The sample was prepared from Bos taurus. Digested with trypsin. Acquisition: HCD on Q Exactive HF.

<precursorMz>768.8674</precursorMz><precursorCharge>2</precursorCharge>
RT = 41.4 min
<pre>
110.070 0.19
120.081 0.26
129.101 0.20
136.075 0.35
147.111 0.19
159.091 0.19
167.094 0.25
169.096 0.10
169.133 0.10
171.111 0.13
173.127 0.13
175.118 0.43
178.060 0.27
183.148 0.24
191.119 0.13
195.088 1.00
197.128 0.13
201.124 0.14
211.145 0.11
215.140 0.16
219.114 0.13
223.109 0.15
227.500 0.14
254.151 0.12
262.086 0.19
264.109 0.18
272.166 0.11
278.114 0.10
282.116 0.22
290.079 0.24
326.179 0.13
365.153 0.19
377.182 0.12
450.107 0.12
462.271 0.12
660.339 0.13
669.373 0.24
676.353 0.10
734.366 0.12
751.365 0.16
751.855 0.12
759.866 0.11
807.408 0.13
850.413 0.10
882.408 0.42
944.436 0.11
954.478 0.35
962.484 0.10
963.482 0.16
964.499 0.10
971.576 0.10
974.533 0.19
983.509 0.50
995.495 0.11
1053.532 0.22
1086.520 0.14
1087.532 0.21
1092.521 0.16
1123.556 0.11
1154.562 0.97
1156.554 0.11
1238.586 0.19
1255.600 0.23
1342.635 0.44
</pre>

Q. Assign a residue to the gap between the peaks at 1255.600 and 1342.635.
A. For a gap of 87.035, the match is serine (S), with residue mass 87.032.

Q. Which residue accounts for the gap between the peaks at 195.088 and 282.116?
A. The interval measures 87.028 and matches serine (S), residue mass 87.032.

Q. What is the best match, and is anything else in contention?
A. GHSTPLC[Carbamidomethyl]DSFIFR, 99%

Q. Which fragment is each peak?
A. 110.070 = imm. H; 120.081 = imm. F; 167.094 = a2; 175.118 = y1; 195.088 = b2; 264.109 = b3-H2O; 282.116 = b3; 365.153 = b4-H2O; 669.373 = y5; 759.866 = parent-H2O²⁺; 944.436 = y7; 1154.562 = y9; 1238.586 = y10-NH3; 1255.600 = y10; 1342.635 = y11

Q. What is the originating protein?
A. long-chain-fatty-acid--CoA ligase (ACSL3, F1MEX9), residues 423 to 435.